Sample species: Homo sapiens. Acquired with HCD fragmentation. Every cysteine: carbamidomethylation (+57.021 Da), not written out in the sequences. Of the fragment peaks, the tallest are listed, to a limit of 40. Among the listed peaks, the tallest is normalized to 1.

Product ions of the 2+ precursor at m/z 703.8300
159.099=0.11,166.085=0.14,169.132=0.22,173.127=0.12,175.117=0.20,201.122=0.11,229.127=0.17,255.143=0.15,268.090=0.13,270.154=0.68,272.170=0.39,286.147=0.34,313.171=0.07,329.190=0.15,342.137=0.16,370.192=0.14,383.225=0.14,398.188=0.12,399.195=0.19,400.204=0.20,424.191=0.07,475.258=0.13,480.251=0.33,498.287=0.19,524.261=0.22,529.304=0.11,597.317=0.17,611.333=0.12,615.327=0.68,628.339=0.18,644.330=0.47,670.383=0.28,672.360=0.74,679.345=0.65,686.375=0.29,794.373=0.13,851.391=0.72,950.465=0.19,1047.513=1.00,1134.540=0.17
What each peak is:
175.117 y1
475.258 y4
679.345 y6
794.373 y7
851.391 y8
950.465 y9
1047.513 y10
524.261 y10(2+)
1134.540 y11
342.137 b5-H2O
Plausible peptides:
- GAGSSPVGN(deam)GFVNSR - high
PTMs: deamidation on N9; Theoretical neutral mass: 1405.6586 Da; Mass error: -9.3 ppm; Bond coverage: 8 of 14; Protein match: Myocyte-specific enhancer factor 2A (MEF2A, Q02078); Precursor neutral mass: 1405.645 Da; Order taken from the database: G1-S4, G10-F11, V12-S14